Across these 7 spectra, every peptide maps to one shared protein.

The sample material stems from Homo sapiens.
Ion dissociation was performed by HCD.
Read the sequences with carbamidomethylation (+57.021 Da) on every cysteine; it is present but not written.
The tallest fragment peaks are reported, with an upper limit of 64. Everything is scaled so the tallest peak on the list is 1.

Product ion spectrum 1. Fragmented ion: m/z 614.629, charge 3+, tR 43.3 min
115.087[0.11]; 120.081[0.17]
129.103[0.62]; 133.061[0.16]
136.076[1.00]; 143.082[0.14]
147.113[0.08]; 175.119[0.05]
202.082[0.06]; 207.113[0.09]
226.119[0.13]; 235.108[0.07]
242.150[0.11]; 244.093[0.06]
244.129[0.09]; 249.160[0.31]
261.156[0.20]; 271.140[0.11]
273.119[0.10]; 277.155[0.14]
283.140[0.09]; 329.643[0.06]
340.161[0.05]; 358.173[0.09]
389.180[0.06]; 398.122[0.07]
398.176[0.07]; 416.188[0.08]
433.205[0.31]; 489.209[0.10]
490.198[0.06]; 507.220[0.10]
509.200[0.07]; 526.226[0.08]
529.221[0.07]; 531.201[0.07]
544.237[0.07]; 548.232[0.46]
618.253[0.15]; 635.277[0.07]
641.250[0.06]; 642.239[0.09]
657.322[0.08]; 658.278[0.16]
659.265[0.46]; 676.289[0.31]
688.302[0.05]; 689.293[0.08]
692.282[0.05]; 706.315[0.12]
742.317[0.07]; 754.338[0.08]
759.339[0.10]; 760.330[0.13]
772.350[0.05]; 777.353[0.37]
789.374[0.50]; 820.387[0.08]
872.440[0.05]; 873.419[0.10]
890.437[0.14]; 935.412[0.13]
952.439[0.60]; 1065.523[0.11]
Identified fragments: 133.06 y1; 261.16 y2; 433.21 y4; 548.23 y5; 676.29 y6; 789.37 y7; 952.44 y8; 1065.52 y9; 143.08 b2; 271.14 b3; 358.17 b4; 706.32 b7; 777.35 b8; 890.44 b9; 244.13 y2-NH3; 531.20 y5-NH3; 658.28 y6-H2O; 659.27 y6-NH3; 329.64 y6-H2O 2+; 772.35 y7-NH3; 935.41 y8-NH3; 340.16 b4-H2O; 688.30 b7-H2O; 689.29 b7-NH3; 759.34 b8-H2O; 760.33 b8-NH3; 873.42 b9-NH3; 115.09 a2; 202.08 int. SN; 207.11 int. SF-CO; 235.11 int. SF; 242.15 int. LQ; 244.09 int. QD; 249.16 int. LY-CO; 273.12 int. SNA; 277.16 int. LY; 120.08 immonium F; 136.08 immonium Y
Interpretation: AAQSFSNALYLQDGDKN (prob. 0.99)

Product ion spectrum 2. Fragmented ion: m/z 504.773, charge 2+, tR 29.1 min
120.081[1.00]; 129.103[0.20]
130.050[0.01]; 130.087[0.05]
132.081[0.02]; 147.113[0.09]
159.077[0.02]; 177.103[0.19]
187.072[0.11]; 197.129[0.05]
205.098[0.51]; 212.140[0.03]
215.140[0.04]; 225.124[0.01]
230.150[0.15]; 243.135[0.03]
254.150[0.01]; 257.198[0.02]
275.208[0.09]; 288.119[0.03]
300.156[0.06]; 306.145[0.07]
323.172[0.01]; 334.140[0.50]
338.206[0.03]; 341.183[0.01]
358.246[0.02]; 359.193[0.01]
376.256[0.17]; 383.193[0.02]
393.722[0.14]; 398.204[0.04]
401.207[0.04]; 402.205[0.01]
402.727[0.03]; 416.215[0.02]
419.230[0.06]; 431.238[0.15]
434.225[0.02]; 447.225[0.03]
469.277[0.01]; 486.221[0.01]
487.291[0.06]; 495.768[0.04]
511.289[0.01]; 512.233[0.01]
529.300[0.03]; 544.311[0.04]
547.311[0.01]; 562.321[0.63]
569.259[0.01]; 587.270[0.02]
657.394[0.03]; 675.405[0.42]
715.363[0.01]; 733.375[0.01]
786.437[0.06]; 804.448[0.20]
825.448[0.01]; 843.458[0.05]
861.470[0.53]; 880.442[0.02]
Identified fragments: 147.11 y1; 275.21 y2; 376.26 y3; 562.32 y5; 675.41 y6; 338.21 y6 2+; 804.45 y7; 402.73 y7 2+; 861.47 y8; 431.24 y8 2+; 205.10 b2; 334.14 b3; 447.23 b4; 129.10 y1-H2O; 130.09 y1-NH3; 257.20 y2-H2O; 358.25 y3-H2O; 487.29 y4-H2O; 544.31 y5-H2O; 657.39 y6-H2O; 786.44 y7-H2O; 393.72 y7-H2O 2+; 843.46 y8-H2O; 177.10 a2; 306.15 a3; 419.23 a4; 495.77 precursor-H2O 2+; 159.08 int. GE-CO; 187.07 int. GE; 212.14 int. TK-H2O; 215.14 int. EI-CO; 225.12 int. EI-H2O; 230.15 int. TK; 243.14 int. EI; 288.12 int. GET; 300.16 int. GEI; 341.18 int. ETK-H2O; 359.19 int. ETK; 401.21 int. IGET; 416.22 int. GETK; 120.08 immonium F
Interpretation: FGEIGETKK (prob. 0.99)

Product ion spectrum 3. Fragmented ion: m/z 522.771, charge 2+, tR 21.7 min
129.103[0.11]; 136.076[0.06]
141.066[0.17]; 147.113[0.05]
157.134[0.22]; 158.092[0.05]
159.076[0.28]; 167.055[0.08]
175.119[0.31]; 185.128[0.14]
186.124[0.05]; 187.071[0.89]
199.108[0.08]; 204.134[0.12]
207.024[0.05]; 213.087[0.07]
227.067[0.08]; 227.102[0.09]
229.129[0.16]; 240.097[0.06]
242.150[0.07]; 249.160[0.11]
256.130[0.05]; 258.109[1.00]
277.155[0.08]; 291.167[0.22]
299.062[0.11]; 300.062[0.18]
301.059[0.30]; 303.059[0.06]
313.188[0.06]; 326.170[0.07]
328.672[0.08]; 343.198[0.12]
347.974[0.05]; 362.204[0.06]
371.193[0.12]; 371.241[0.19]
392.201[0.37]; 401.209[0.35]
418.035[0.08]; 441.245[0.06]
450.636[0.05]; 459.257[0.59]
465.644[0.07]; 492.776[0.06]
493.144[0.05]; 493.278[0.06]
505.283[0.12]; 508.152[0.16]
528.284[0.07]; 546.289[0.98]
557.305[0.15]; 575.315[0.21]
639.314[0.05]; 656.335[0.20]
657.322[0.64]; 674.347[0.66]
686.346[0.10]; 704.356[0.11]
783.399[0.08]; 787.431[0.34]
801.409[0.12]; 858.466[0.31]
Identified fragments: 147.11 y1; 204.13 y2; 291.17 y3; 362.20 y4; 459.26 y5; 546.29 y6; 674.35 y7; 787.43 y8; 858.47 y9; 187.07 b2; 258.11 b3; 371.19 b4; 129.10 y1-H2O; 186.12 y2-H2O; 441.25 y5-H2O; 528.28 y6-H2O; 656.34 y7-H2O; 657.32 y7-NH3; 328.67 y7-H2O 2+; 240.10 b3-H2O; 159.08 a2; 343.20 a4; 157.13 int. AL-CO; 185.13 int. AL; 242.15 int. LQ; 256.13 int. SPA; 313.19 int. ALQ
Interpretation: GEALQSPASGK (prob. 0.99)

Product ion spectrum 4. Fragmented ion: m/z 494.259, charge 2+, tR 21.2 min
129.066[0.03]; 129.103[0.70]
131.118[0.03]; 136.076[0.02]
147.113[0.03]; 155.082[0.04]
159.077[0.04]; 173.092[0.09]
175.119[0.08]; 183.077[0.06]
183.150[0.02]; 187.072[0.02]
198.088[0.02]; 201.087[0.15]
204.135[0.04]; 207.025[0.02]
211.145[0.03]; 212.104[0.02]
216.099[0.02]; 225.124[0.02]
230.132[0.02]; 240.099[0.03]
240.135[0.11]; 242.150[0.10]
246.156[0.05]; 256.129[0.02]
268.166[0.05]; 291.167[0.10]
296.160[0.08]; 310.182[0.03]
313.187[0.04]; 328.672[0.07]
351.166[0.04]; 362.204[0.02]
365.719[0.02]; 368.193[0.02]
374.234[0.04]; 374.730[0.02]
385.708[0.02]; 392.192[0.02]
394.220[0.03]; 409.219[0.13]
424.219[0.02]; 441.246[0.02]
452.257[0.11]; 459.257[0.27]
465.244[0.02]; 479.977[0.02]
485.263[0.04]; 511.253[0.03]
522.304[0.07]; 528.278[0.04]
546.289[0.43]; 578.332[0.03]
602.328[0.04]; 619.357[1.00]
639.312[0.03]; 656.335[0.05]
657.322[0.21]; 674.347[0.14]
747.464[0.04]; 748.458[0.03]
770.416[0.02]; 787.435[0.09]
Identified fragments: 147.11 y1; 204.14 y2; 291.17 y3; 362.20 y4; 459.26 y5; 230.13 y5 2+; 546.29 y6; 674.35 y7; 787.44 y8; 394.22 y8 2+; 201.09 b2; 129.10 y1-H2O; 441.25 y5-H2O; 528.28 y6-H2O; 656.34 y7-H2O; 657.32 y7-NH3; 328.67 y7-H2O 2+; 385.71 y8-NH3 2+; 183.08 b2-H2O; 296.16 b3-H2O; 424.22 b4-H2O; 511.25 b5-H2O; 173.09 a2; 198.09 int. ASG-H2O; 216.10 int. ASG; 256.13 int. SPA; 313.19 int. ALQ
Interpretation: EALQSPASGK (prob. 0.99)

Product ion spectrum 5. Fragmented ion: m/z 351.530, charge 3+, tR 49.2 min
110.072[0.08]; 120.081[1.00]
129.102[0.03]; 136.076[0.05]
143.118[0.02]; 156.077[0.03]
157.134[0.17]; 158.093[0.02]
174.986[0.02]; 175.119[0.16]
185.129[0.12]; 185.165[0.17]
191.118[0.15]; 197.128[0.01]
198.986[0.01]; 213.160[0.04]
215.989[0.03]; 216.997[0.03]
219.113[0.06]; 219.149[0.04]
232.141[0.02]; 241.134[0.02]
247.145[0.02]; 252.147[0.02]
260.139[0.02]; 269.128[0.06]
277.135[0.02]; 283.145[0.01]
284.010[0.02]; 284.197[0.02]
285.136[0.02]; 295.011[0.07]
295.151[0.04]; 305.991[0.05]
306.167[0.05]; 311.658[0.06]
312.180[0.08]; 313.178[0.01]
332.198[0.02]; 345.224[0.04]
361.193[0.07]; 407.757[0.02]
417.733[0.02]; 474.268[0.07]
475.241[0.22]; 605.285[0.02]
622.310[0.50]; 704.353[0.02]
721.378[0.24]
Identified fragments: 175.12 y1; 312.18 y2; 475.24 y3; 622.31 y4; 311.66 y4 2+; 721.38 y5; 361.19 y5 2+; 417.73 y6 2+; 219.11 b2; 332.20 b3; 158.09 y1-NH3; 295.15 y2-NH3; 605.29 y4-NH3; 704.35 y5-NH3; 191.12 a2; 157.13 int. AL-CO; 185.13 int. AL; 185.17 int. LV-CO; 213.16 int. LV; 219.15 int. VF-CO; 247.15 int. VF; 284.20 int. ALV; 110.07 immonium H; 120.08 immonium F; 136.08 immonium Y
Interpretation: FALVFYHR (prob. 0.90)

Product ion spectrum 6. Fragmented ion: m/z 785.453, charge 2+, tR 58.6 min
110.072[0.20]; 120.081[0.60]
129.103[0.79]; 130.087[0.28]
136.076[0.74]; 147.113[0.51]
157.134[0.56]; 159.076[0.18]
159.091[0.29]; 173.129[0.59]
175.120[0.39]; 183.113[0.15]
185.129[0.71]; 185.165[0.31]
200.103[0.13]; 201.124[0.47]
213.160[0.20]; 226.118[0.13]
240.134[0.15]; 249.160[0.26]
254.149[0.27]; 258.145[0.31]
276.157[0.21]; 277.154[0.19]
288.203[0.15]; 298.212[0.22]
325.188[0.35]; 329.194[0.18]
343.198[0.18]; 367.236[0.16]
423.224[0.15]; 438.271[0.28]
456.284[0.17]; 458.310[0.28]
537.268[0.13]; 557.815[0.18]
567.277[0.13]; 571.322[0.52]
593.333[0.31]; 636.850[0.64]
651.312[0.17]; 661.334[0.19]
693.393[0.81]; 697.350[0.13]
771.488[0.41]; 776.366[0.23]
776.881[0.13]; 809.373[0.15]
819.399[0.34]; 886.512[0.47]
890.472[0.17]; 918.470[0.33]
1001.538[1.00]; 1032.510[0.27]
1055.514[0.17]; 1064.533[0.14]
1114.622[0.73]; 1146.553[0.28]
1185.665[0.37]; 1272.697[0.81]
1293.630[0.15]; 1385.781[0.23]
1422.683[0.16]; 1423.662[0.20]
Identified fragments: 175.12 y1; 288.20 y2; 458.31 y4; 771.49 y7; 886.51 y8; 1001.54 y9; 1114.62 y10; 557.82 y10 2+; 1185.67 y11; 593.33 y11 2+; 1272.70 y12; 636.85 y12 2+; 1385.78 y13; 693.39 y13 2+; 185.13 b2; 298.21 b3; 456.28 b5; 367.24 b4-H2O; 438.27 b5-H2O; 157.13 a2; 159.08 int. SA; 173.13 int. IS-CO; 183.11 int. IS-H2O; 201.12 int. IS
Interpretation: AIISALDDANKGIIR (prob. 0.99)

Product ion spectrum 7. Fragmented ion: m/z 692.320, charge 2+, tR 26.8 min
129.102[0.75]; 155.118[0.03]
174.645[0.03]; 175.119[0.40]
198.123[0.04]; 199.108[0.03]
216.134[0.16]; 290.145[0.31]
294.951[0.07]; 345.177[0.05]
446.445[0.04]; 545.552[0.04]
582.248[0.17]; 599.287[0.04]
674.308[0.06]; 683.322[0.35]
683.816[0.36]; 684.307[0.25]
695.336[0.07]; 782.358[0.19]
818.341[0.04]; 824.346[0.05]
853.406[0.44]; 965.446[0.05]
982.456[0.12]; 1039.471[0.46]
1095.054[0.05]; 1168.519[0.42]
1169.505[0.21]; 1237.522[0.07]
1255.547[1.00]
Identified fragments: 175.12 y1; 290.15 y2; 582.25 y4; 695.34 y5; 782.36 y6; 853.41 y7; 982.46 y8; 1039.47 y9; 1168.52 y10; 1255.55 y11; 216.13 b2; 345.18 b3; 965.45 b9; 1237.52 y11-H2O; 198.12 b2-H2O; 199.11 b2-NH3; 683.32 precursor-H2O 2+; 683.82 precursor-NH3 2+
Interpretation: KSEGEASLYEDR (prob. 0.90)

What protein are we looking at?
Outer dynein arm-docking complex subunit 4 (ODAD4, Q96NG3).

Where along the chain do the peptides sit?
AAQSFSNALYLQDGDKN (32-48), FALVFYHR (99-106), AIISALDDANKGIIR (478-492), KSEGEASLYEDR (506-517), GEALQSPASGK (556-566), EALQSPASGK (557-566), FGEIGETKK (654-662).

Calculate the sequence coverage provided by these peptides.
In residues: 72 of 672, or 11%.